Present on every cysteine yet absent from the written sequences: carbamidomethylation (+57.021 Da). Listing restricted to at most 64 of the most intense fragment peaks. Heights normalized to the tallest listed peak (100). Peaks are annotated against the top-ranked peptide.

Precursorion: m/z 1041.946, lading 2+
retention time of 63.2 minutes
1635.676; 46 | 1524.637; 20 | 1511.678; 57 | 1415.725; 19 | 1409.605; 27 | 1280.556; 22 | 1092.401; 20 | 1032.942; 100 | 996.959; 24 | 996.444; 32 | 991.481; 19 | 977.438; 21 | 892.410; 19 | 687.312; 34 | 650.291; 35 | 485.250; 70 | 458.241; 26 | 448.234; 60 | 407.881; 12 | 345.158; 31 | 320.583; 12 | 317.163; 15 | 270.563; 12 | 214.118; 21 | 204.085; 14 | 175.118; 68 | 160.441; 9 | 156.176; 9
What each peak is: 175.118 [y1], 448.234 [y3], 650.291 [y5], 892.410 [y7], 977.438 [y15++], 991.481 [y8], 1032.942 [precursor-H2O++], 1092.401 [b8], 1280.556 [y10], 1409.605 [y11], 1524.637 [y12], 1635.676 [b13]
Interpretation: ELCRDECEVLESDLCR 99%
Modifications: only the fixed ones
Chemical formula: C81H135N25O33S3
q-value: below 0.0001
Precursor neutral mass: 2081.877 Da
Stretches of unproven order: L2-R4, C7-E8, L10-E11, S12-D13, L14-C15

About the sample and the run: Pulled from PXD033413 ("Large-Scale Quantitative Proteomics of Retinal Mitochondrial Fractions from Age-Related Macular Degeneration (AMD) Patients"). The sample was taken from Homo sapiens. Sample conditions: material: retinal pigment epithelium, organelle-enriched fraction; clinical group: early AMD (Minnesota Grading System stage 2). The protease here was trypsin. Instrument of acquisition: Orbitrap Fusion Lumos.